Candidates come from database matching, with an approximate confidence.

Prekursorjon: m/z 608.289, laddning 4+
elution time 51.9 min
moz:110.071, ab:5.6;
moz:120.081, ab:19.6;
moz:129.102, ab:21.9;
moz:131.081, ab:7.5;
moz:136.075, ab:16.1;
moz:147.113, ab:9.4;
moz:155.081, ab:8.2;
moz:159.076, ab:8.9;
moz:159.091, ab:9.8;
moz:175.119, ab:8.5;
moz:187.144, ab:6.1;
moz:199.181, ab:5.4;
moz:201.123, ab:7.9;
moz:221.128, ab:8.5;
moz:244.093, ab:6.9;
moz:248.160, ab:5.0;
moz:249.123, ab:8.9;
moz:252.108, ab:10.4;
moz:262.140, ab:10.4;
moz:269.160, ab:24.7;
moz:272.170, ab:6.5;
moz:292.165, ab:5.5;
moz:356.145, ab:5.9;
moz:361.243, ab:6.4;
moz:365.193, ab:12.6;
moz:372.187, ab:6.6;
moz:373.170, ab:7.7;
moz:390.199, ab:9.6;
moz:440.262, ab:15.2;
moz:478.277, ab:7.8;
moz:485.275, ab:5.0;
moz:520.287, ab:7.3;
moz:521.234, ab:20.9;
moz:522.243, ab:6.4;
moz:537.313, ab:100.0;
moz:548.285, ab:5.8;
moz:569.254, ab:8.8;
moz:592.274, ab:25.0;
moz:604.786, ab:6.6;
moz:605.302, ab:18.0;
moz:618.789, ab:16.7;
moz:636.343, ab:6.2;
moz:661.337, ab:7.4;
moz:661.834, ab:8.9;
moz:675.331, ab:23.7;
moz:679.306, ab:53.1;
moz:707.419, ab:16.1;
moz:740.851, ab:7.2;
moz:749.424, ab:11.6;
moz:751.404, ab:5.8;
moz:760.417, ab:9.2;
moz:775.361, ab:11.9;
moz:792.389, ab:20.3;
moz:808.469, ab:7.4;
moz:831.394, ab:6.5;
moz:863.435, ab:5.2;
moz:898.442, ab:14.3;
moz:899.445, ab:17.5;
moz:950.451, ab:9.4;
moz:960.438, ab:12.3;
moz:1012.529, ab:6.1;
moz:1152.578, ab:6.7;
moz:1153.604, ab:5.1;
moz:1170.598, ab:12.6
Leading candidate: YKENEKDTEVLMSALSAMQDK 99%
Modified residues: none | Matched intensity: 36% | Backbone bonds with an ion: 13 of 20 | Source protein: Macoilin (MACO1, Q8N5G2) | Position in protein: 544-564 | Taxon: Homo sapiens | Precursor neutral mass: 2429.127 Da | Order not fixed by the main ion series: Y1-K2, E3-K6, D7-E9, A14-L15
Identified fragments:
129.102  y1-H2O+
136.075  immonium Y
147.113  y1+
262.140  y2+
292.165  b2+
372.187  y3-H2O+
373.170  y3-NH3+
390.199  y3+
521.234  y4+
569.254  b9++
592.274  y5+
618.789  b10++
675.331  b11++
679.306  y6+
740.851  b12++
775.361  b6-NH3+
792.389  b6+
863.435  y8+
950.451  y9+

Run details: Sample organism: Homo sapiens. Protease used: trypsin. Fragmentation by HCD.